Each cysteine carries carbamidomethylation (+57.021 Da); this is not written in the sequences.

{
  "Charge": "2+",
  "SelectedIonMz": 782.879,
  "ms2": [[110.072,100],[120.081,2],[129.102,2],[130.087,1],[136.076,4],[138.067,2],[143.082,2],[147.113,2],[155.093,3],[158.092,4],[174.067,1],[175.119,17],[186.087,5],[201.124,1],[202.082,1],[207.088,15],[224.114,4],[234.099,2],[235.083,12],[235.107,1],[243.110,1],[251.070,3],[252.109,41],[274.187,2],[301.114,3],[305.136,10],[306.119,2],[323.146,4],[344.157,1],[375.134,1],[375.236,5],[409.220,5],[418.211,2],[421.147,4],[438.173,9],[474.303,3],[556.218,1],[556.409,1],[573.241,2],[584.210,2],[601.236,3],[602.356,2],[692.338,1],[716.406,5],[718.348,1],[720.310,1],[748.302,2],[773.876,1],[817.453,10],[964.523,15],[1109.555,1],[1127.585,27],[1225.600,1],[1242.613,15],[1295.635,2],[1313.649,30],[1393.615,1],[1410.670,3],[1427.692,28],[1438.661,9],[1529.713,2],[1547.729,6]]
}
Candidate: HNADYFTNQVTVR, 99%
Matched intensity: 85%
Bonds covered: 12 of 12
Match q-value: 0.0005
Precursor neutral mass: 1563.743 Da
Order not fixed by the main ion series: none
Ion assignments:
| m/z | ion |
|---|---|
| 110.072 | imm(H) |
| 120.081 | imm(F) |
| 136.076 | imm(Y) |
| 158.092 | y1-17 |
| 175.119 | y1 |
| 186.087 | int NA |
| 201.124 | int VT |
| 224.114 | a2 |
| 234.099 | b2-18 |
| 235.083 | b2-17 |
| 243.110 | int NQ |
| 252.109 | b2 |
| 274.187 | y2 |
| 301.114 | int NAD |
| 305.136 | b3-18 |
| 306.119 | b3-17 |
| 323.146 | b3 |
| 344.157 | int TNQ |
| 375.236 | y3 |
| 421.147 | b4-17 |
| 438.173 | b4 |
| 474.303 | y4 |
| 573.241 | a5 |
| 584.210 | b5-17 |
| 601.236 | b5 |
| 602.356 | y5 |
| 716.406 | y6 |
| 720.310 | a6 |
| 748.302 | b6 |
| 773.876 | precursor-18^2+ |
| 817.453 | y7 |
| 964.523 | y8 |
| 1127.585 | y9 |
| 1242.613 | y10 |
| 1295.635 | y11-18 |
| 1313.649 | y11 |
| 1410.670 | y12-17 |
| 1427.692 | y12 |

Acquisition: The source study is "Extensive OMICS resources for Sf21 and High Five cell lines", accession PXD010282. Species in the dataset: Spodoptera frugiperda and Trichoplusia ni. The sample: strain: Sf21; material: cells; extract: tryptic peptides, high pH reversed-phase prefractionated; method: MaxQuant Andromeda peak list, HCD FTMS. Peptides were generated by digestion with trypsin. Multiply charged fragments may be listed at their singly charged m/z, since the data were charge-deconvoluted.